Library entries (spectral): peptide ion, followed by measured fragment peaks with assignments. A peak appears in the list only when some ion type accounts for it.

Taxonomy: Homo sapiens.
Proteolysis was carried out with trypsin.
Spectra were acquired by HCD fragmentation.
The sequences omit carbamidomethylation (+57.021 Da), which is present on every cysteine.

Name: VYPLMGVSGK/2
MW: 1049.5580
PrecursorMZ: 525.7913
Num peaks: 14
129.103 12 y1-H2O
136.077 75 imm(Y)
183.150 27 internal-PL-CO
211.146 31 internal-PL
235.146 88 a2
263.141 9 b2
291.170 9 y3
394.723 80 y8 2+
447.259 28 y5
476.260 8 y9 2+
498.278 8 internal-PLMGV
578.303 57 y6
691.385 29 y7
788.442 100 y8
Estimated confidence: 99%

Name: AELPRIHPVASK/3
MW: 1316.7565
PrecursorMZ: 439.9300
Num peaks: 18
110.072 58 imm(H)
129.103 100 y1-H2O
130.087 57 y1-NH3
147.114 49 y1
169.135 50 internal-PV-CO
173.094 85 a2
197.130 15 internal-PV
201.088 93 b2
234.147 65 y2
251.155 90 y5 2+
268.166 14 internal-PVA
305.183 50 y3
404.256 21 y4
493.799 13 y9-H2O 2+
501.307 74 y5
502.808 87 y9 2+
559.350 65 y10 2+
817.475 44 b7
Estimated confidence: 99%

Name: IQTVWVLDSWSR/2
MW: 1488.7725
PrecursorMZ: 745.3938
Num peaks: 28
159.091 9 imm(W)
173.129 2 internal-TV-CO
175.119 5 y1
201.123 2 internal-TV
212.102 3 internal-QT-H2O
225.124 14 b2-NH3
230.113 3 internal-QT
242.150 36 b2
258.159 5 internal-VW-CO
262.150 5 y2
286.154 3 internal-VW
325.186 35 b3-H2O
343.198 26 b3
385.220 2 internal-VWV
387.202 3 internal-TVW
424.257 11 b4-H2O
442.265 2 b4
448.229 2 y3
535.262 37 y4
650.286 19 y5
679.847 5 y11-H2O 2+
763.372 39 y6
862.443 33 y7
1031.489 3 y8-NH3
1048.520 100 y8
1147.590 27 y9
1248.636 69 y10
1359.679 6 y11-NH3
Estimated confidence: 99%

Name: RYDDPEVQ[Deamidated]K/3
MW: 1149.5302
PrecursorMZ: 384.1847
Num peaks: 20
102.055 21 imm(E)
129.102 33 y1-H2O
130.086 23 y1-NH3
136.076 8 imm(Y)
147.113 32 y1
227.102 13 internal-PE
258.145 18 y2-H2O
276.155 16 y2
292.158 14 y5-H2O 2+
292.176 20 a2
301.163 28 y5 2+
320.172 16 b2
375.224 23 y3
435.199 50 b3
486.257 22 y4-H2O
504.266 16 y4
532.217 9 b4-H2O
550.226 100 b4
601.319 14 y5
647.280 10 b5
Estimated confidence: 99%